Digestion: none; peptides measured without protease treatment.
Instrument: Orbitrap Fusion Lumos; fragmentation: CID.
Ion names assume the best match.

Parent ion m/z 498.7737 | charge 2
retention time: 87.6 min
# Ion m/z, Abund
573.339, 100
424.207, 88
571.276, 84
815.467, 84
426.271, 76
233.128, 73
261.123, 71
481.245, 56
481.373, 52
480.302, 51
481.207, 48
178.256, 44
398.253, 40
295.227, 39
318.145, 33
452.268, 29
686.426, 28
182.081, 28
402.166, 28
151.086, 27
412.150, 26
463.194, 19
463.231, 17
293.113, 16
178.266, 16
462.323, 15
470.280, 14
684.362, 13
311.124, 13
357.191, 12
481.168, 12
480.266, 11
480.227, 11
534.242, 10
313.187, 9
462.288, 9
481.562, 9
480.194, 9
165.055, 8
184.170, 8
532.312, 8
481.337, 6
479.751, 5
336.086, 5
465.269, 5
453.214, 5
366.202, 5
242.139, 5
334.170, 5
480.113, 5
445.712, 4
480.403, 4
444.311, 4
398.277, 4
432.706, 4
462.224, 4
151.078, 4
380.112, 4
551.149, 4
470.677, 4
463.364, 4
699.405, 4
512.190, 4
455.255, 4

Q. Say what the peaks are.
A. y1 +Y (182.08); y2 +E (311.12); y3 +L (424.21); y4 +F (571.28); y5 +L (684.36); b4 (313.19); b5 +L (426.27); b6 +F (573.34); b7 +L (686.43); b8 +E (815.47); y2-H2O (293.11); a5 (398.28)

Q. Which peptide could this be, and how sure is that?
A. ALGALFLEY (99%)

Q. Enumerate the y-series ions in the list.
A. y1, y2, y3, y4 and y5.